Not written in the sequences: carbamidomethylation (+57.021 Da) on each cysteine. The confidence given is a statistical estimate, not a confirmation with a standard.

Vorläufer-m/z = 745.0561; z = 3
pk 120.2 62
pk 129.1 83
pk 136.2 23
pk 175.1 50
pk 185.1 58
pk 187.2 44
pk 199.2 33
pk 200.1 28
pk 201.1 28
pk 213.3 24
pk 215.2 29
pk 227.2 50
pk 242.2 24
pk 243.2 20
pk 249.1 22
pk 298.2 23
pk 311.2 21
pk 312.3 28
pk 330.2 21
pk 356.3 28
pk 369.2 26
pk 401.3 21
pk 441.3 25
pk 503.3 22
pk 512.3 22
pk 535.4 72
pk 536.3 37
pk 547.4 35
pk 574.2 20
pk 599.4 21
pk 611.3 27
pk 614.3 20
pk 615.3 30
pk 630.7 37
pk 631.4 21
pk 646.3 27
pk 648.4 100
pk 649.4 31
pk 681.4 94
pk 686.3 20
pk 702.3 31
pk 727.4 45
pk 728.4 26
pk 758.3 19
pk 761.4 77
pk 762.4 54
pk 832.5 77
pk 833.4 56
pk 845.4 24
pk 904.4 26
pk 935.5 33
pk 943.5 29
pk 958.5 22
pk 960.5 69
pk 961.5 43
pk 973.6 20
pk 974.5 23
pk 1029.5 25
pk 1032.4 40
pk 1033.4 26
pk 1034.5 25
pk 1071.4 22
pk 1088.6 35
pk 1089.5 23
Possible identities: {"AMKPEEFAQIQQAIITQMR": "99%"}
Precursor mass error: +3.1 ppm; Matched intensity: 34%; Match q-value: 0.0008; Precursor neutral mass: 2232.146 Da
Fragment matches:
pk 120.2 62 (imm(F))
pk 129.1 83 (?)
pk 136.2 23 (?)
pk 175.1 50 (y1)
pk 185.1 58 (?)
pk 187.2 44 (?)
pk 199.2 33 (?)
pk 200.1 28 (?)
pk 201.1 28 (?)
pk 213.3 24 (?)
pk 215.2 29 (?)
pk 227.2 50 (?)
pk 242.2 24 (?)
pk 243.2 20 (?)
pk 249.1 22 (?)
pk 298.2 23 (?)
pk 311.2 21 (?)
pk 312.3 28 (?)
pk 330.2 21 (?)
pk 356.3 28 (?)
pk 369.2 26 (?)
pk 401.3 21 (?)
pk 441.3 25 (?)
pk 503.3 22 (?)
pk 512.3 22 (?)
pk 535.4 72 (y4)
pk 536.3 37 (?)
pk 547.4 35 (?)
pk 574.2 20 (?)
pk 599.4 21 (?)
pk 611.3 27 (?)
pk 614.3 20 (?)
pk 615.3 30 (?)
pk 630.7 37 (?)
pk 631.4 21 (y5-NH3)
pk 646.3 27 (?)
pk 648.4 100 (y5)
pk 649.4 31 (y5 M+1)
pk 681.4 94 (?)
pk 686.3 20 (b6)
pk 702.3 31 (?)
pk 727.4 45 (?)
pk 728.4 26 (?)
pk 758.3 19 (?)
pk 761.4 77 (y6)
pk 762.4 54 (?)
pk 832.5 77 (y7)
pk 833.4 56 (?)
pk 845.4 24 (?)
pk 904.4 26 (b8)
pk 935.5 33 (?)
pk 943.5 29 (?)
pk 958.5 22 (?)
pk 960.5 69 (y8)
pk 961.5 43 (y8 M+1)
pk 973.6 20 (?)
pk 974.5 23 (?)
pk 1029.5 25 (?)
pk 1032.4 40 (b9)
pk 1033.4 26 (b9 M+1)
pk 1034.5 25 (?)
pk 1071.4 22 (?)
pk 1088.6 35 (y9)
pk 1089.5 23 (y9 M+1)

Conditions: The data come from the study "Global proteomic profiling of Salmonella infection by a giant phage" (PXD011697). Sample origin: Salmonella phage SPN3US. Proteins were cut into peptides with trypsin. These spectra were measured on Orbitrap Fusion Lumos. Fragment masses are of low resolution, good to about 0.5 m/z.